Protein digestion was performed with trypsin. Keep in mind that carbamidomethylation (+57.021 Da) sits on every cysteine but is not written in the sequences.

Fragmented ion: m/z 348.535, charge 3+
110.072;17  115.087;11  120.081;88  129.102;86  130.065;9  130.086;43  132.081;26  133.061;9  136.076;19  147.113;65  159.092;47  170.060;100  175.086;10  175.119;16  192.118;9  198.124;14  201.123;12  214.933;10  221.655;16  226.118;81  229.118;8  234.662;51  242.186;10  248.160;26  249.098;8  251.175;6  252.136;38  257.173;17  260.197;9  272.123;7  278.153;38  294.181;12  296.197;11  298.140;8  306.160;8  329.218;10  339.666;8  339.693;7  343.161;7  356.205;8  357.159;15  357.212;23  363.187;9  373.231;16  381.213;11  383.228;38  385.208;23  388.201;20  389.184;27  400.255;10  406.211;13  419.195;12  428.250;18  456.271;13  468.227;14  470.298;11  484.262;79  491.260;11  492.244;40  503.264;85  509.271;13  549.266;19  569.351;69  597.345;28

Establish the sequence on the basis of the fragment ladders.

For precursor m/z 348.535 and charge 3+: neutral mass 1042.583 Da.

y ions, from the C-terminus, starting at water plus a proton (19.018):
y1 147.113: +128.095 = K
y2 278.153: +131.040 = M
y3 406.211: +128.058 = Q
y4 503.264: +97.053 = P
Beyond the last y ion, up to the whole peptide (MH+): 540.33 = an open gap

Reading the b ions from the N-terminus, with a proton (1.007) as the start:
b2 242.186: +241.179 = a gap consistent with K + L/I
b3 357.212: +115.026 = D
b4 470.298: +113.086 = L/I

b 470.298 plus y 503.264 differs from the neutral mass plus two protons by 71.04 = A

Partial sequence: [241.179 Da]DLAPQMK. Leu and Ile weigh the same, so both are written L.

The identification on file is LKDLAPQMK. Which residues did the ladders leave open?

LK accounts for the 241.179 gap (calc. 241.179).
Peptide mass: 1042.585 Da (calculated).

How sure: 0.99
Explained peaks:
* 147.113 = y1
* 278.153 = y2
* 406.211 = y3
* 503.264 = y4
* 252.136 = y4^2
* 242.186 = b2
* 357.212 = b3
* 470.298 = b4
* 129.102 = y1-H2O
* 130.086 = y1-NH3
* 388.201 = y3-H2O
* 389.184 = y3-NH3
* 329.218 = a3
* 357.159 = int PQM
* 428.250 = int KDLA